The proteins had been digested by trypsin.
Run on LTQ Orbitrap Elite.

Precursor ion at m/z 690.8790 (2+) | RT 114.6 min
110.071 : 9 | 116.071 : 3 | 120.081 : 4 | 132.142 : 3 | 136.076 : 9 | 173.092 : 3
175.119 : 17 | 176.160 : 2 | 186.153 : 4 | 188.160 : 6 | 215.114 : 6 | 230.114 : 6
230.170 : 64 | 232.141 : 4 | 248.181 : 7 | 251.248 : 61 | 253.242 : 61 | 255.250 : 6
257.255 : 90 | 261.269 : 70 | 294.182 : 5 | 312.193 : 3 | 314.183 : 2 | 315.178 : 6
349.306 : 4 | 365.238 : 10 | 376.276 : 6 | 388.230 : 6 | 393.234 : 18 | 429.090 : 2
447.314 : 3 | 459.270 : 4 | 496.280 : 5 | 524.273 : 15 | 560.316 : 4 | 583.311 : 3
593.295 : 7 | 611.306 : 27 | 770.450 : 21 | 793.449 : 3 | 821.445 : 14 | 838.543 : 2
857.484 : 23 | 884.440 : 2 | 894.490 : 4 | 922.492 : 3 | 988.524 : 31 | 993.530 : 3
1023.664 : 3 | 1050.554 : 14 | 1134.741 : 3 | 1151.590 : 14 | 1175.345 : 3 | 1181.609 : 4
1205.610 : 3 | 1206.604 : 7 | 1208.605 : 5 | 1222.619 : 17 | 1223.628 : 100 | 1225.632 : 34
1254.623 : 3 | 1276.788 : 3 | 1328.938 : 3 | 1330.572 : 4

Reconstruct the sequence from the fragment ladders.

Since the precursor at m/z 690.8790 has charge 2+, its neutral mass is 1379.743 Da.

The y series is read from the C-terminus and starts from water plus a proton (19.018):
y1 175.119: +156.101 = R
y2 232.141: +57.022 = G
y? 388.230: +156.089 = a mass that would fit R, or G + V
y? 459.270: +71.040 = A
y? 560.316: +101.046 = T
y? 770.450: +210.134 = a mass that would fit L/I + P
y? 857.484: +87.034 = S
y? 988.524: +131.040 = M
Intact peptide (MH+) less the final y ion: 392.23 = Y with the terminal +229.16

b series, N-terminal end first, starting from the mass of a proton (1.007):
b1 393.234: +392.227 = Y with the terminal +229.16
b2 524.273: +131.039 = M
b3 611.306: +87.033 = S
b5 821.445: +210.139 = a mass that would fit L/I + P
b6 922.492: +101.047 = T
b7 993.530: +71.038 = A
b8 1050.554: +57.024 = G
Remaining mass between the last b ion and MH+ - H2O: 312.19 = a gap consistent with R + R

Joining the ladders at b 1050.554 and y 232.141: 99.06 = V

These steps get as far as (tmt)-YMS(210.139 Da)TAGVGR, leaving the gaps open.

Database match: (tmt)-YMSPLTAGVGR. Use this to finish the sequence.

210.139: PL, 210.137 by calculation
Its calculated mass is 1379.743 Da, and the precursor gives 1379.743.

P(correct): 0.99
What each peak is: 136.076 imm. Y, 175.119 y1, 215.114 y2-17, 230.114 int. TAG, 230.170 cleaved tag, 232.141 y2, 294.182 int. PLT-18, 312.193 int. PLT, 314.183 y3-17, 365.238 a1, 388.230 y4, 393.234 b1, 459.270 y5, 496.280 a2, 524.273 b2, 560.316 y6, 583.311 a3, 593.295 b3-18, 611.306 b3, 770.450 y8, 793.449 a5, 821.445 b5, 857.484 y9, 894.490 a6, 922.492 b6, 988.524 y10, 993.530 b7, 1050.554 b8